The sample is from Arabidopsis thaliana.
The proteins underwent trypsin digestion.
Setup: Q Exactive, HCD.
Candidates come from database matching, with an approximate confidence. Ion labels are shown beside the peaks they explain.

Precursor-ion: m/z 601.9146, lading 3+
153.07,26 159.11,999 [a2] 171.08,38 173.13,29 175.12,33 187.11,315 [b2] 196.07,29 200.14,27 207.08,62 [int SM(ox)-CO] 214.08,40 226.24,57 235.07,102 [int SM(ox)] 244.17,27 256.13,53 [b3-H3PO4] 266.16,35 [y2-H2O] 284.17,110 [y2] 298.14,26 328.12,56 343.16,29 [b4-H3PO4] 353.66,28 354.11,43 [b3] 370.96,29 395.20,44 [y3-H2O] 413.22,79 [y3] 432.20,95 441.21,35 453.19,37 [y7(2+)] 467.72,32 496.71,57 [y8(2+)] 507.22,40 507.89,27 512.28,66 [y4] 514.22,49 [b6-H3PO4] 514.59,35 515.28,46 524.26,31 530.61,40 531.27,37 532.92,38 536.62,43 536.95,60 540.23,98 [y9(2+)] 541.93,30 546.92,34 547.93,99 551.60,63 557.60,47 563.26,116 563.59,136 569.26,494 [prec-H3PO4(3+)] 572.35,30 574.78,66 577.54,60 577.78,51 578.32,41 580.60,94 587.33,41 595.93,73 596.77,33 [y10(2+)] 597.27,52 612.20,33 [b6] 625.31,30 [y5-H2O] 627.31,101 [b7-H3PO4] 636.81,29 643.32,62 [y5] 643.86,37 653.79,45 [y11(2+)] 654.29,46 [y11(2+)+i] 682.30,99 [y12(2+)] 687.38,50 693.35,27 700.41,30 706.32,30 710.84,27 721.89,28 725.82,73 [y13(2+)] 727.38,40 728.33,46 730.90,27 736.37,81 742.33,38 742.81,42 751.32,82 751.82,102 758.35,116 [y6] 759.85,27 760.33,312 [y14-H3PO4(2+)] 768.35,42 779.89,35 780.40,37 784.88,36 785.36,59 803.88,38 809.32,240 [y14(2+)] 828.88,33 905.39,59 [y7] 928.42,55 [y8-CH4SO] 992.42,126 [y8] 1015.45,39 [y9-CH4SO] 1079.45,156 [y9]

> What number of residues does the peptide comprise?
Number of residues: 16.

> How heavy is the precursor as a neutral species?
1802.722 Da = 3 × (m/z − 1.00728).

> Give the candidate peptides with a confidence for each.
SVS(ph)SGNLSSM(ox)DMVEHK
Confidence: 0.98

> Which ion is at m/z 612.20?
For m/z 612.20, the assignment is b6: the first 6 residues (SVSSGN), charge 1+.

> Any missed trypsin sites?
None.

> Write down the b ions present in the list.
b2, b3 and b6.

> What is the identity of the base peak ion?
mz=159.11; ion=a2; description=the first 2 residues (SV), charge 1+, minus CO